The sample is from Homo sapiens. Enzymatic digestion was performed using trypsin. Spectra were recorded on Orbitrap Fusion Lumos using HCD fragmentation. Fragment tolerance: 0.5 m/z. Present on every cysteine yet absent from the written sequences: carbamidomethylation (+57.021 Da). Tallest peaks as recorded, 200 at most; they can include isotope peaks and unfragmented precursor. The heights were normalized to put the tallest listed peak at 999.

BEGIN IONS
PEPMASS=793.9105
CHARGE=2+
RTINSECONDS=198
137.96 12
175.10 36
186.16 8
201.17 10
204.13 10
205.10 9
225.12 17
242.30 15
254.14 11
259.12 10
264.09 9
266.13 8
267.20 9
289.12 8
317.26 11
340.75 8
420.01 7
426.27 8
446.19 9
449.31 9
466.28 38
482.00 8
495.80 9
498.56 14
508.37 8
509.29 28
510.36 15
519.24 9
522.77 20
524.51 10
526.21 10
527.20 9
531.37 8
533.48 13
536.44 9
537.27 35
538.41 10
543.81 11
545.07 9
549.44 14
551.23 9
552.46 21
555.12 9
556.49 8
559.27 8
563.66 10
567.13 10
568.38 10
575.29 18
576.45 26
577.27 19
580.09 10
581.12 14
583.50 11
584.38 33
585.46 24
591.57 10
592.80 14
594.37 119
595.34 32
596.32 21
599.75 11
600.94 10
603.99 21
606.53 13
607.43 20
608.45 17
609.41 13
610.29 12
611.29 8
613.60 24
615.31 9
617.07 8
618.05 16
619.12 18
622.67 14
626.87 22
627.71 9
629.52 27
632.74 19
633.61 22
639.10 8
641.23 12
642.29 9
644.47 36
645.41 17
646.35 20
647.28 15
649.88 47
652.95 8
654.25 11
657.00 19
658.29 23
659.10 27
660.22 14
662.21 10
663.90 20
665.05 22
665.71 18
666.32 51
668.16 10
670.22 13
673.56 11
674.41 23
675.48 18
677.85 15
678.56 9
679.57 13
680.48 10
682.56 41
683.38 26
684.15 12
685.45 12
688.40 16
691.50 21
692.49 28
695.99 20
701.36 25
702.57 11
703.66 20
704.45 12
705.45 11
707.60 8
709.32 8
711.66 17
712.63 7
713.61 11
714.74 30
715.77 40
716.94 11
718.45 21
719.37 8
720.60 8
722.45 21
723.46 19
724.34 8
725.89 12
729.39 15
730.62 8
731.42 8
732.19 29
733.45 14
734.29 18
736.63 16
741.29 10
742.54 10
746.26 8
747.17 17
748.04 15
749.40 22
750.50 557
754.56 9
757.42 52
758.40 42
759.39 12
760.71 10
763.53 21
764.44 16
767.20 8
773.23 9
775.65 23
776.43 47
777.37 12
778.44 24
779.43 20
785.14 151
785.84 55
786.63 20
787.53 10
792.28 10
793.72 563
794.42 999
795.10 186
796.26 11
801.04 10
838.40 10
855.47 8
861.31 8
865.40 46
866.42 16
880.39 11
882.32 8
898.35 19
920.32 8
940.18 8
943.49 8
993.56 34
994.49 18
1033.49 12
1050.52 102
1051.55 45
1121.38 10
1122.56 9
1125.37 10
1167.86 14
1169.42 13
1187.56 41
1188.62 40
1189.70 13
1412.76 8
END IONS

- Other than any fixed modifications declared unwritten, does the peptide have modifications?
  None.

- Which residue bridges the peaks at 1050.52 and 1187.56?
  They sit 137.04 apart, and that matches histidine (H) (residue mass 137.06).

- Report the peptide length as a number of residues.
  Length: 15 residues.

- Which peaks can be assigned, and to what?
    175.10 y(1)
  254.14 b(3)-H2O
  466.28 y(4)
  509.29 a(5)
  537.27 b(5)
  538.41 b(5) isotope
  594.37 y(5) or b(6)
  722.45 b(7)
  785.14 parent-H2O++
  785.84 parent-NH3++
  865.40 y(8)
  866.42 y(8) isotope
  1033.49 y(10)-NH3
  1050.52 y(10)
  1051.55 y(10) isotope
  1187.56 y(11)

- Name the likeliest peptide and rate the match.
  - ASLQHGQAAEKGPHR | 99%

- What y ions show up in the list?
  y1, y4, y8, y10 and y11.

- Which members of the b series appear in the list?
  b5 and b7.

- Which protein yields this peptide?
  Golgi-associated kinase 1B (GASK1B, Q6UWH4), residues 58 to 72.